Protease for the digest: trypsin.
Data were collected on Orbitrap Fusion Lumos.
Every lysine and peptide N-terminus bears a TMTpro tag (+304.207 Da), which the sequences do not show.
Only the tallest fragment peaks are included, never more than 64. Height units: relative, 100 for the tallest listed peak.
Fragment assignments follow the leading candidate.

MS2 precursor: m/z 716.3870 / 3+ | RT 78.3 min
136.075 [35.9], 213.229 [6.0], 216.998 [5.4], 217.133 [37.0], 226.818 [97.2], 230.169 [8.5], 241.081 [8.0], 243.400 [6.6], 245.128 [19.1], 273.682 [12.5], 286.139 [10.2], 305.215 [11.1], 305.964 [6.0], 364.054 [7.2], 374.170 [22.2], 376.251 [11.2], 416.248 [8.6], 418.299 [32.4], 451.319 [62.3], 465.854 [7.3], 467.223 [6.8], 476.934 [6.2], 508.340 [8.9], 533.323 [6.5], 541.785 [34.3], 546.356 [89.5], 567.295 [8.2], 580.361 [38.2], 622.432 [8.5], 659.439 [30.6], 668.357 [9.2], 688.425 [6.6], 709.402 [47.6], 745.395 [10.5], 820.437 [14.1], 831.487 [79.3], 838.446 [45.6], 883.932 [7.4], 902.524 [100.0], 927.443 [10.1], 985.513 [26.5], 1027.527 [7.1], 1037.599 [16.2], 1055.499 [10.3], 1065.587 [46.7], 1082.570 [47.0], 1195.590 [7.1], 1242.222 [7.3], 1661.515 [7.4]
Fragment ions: 451.319 is y1, 580.361 is y2, 709.402 is y3, 838.446 is y4, 985.513 is y5, 1082.570 is y6, 541.785 is y6(2+), 418.299 is b1, 546.356 is b2, 659.439 is b3, 831.487 is b5, 902.524 is b6, 1065.587 is b7, 820.437 is y4-H2O, 1037.599 is a7, 217.133 is internal PF-CO, 245.128 is internal PF, 286.139 is internal IGN(deam), 374.170 is internal PFE, 136.075 is immonium Y, 305.215 is intact tag
Best candidate: IQIGN(deam)AYPFEEEK
Confidence: 98%
Theoretical neutral mass: 2146.1443 Da; Precursor mass error: -2.4 ppm; Matched intensity: 73%; Bond coverage: 11 of 12; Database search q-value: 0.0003; Residues whose order the peaks leave open: G4-N5